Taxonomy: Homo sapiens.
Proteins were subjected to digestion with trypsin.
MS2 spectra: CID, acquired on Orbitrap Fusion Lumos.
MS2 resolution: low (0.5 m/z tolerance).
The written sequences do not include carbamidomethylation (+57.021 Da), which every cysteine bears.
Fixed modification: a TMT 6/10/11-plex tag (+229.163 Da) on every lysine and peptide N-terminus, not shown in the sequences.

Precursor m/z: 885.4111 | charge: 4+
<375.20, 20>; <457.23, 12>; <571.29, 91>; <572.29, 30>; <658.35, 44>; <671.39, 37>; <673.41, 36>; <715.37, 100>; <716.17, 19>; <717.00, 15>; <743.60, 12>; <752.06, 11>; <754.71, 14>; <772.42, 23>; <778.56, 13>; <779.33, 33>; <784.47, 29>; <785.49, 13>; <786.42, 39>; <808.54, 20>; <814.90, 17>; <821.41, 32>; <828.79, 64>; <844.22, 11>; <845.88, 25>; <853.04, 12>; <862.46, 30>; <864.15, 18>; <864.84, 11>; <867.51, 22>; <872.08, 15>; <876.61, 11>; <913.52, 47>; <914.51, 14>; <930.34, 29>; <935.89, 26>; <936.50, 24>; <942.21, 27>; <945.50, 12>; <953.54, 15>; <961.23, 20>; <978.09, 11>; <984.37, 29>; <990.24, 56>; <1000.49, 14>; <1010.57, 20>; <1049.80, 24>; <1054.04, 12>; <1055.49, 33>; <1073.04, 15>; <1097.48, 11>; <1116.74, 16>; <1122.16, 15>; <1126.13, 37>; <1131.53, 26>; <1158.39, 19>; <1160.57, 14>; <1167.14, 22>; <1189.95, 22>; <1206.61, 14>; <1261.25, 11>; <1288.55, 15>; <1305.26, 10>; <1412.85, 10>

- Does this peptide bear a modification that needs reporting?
  No modification to report.

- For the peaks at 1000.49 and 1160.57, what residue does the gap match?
  Delta = 160.08; match: cysteine (C) with carbamidomethylation (residue mass 160.03).

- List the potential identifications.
  GGVEVLESCQGSSNGAQDQEASEQFGSPVAER
Estimated confidence: firm, 99%

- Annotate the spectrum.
  - y3, 375.20
- y4-17 or b7(2+), 457.23
- y5, 571.29
- y6, 658.35
- b5, 671.39
- b11(2+), 673.41
- y7, 715.37
- y7 isotope, 716.17
- b6, 784.47
- b6 isotope, 785.49
- y8, 862.46
- b7, 913.52
- b7 isotope, 914.51
- b17-18(2+), 936.50
- b17(2+), 945.50
- y18(2+), 953.54
- b8, 1000.49
- y19(2+), 1010.57
- y20(2+), 1054.04
- y21(2+), 1097.48
- y22(2+), 1126.13
- b20(2+), 1131.53
- b9, 1160.57
- b21(2+), 1167.14
- y23(2+), 1189.95
- y11, 1206.61
- b10, 1288.55
- b25(2+), 1412.85